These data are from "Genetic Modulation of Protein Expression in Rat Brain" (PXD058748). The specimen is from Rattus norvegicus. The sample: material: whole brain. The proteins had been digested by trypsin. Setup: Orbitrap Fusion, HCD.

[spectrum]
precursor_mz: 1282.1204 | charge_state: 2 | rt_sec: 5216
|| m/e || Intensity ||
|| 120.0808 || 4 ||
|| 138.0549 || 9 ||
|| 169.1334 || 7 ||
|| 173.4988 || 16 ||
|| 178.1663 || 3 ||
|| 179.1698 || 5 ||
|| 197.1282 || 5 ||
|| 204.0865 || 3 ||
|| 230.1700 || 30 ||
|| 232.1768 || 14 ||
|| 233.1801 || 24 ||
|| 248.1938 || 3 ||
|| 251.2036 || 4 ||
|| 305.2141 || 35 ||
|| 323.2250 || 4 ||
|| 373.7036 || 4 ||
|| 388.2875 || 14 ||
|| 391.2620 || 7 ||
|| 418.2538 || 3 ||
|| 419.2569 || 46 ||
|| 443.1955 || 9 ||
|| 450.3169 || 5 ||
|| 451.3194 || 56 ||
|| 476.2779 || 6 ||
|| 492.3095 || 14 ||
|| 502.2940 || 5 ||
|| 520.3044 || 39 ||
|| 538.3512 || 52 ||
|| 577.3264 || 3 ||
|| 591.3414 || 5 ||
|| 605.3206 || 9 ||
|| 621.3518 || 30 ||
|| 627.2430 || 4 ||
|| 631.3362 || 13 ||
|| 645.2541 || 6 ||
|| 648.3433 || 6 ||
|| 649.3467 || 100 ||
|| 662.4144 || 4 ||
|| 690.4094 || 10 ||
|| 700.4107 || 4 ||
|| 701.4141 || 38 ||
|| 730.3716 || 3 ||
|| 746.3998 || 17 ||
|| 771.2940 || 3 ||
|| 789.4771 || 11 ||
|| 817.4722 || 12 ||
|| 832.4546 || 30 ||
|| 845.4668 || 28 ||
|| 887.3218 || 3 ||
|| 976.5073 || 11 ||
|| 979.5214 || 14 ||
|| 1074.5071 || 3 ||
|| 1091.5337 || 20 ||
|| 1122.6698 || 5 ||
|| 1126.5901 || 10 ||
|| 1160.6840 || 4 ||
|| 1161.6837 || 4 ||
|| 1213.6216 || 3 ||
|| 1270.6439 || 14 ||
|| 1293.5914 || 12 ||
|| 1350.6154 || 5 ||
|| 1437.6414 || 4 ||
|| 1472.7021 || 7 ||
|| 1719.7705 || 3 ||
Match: [+304.2071]-NTEPVMDSDGSFFMYSK[+304.2071]
Confidence: 99%
Modified residues: a TMTpro tag on the N-terminus and a TMTpro tag on K17
Formula: C101[13C]14H173N21[15N]4O36S2
Calculated mass: 2562.2268 Da
Share of listed intensity explained: 74%
Cleavages seen: 15 of 16
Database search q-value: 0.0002
Measured neutral mass: 2562.226 Da
Residues the ladder does not order: S8-D9
Fragment ions: 120.0808 imm F | 169.1334 int PV-CO | 197.1282 int PV | 305.2141 whole tag | 391.2620 a1 | 419.2569 b1 | 443.1955 int PVMD | 451.3194 y1 | 492.3095 a2 | 502.2940 b2-H2O | 520.3044 b2 | 538.3512 y2 | 621.3518 a3 | 631.3362 b3-H2O | 645.2541 int PVMDSD | 649.3467 b3 | 701.4141 y3 | 746.3998 b4 | 817.4722 a5 | 832.4546 y4 | 845.4668 b5 | 976.5073 b6 | 979.5214 y5 | 1074.5071 b7-NH3 | 1091.5337 b7 | 1126.5901 y6 | 1213.6216 y7 | 1270.6439 y8 | 1293.5914 b9 | 1350.6154 b10 | 1437.6414 b11 | 1472.7021 y10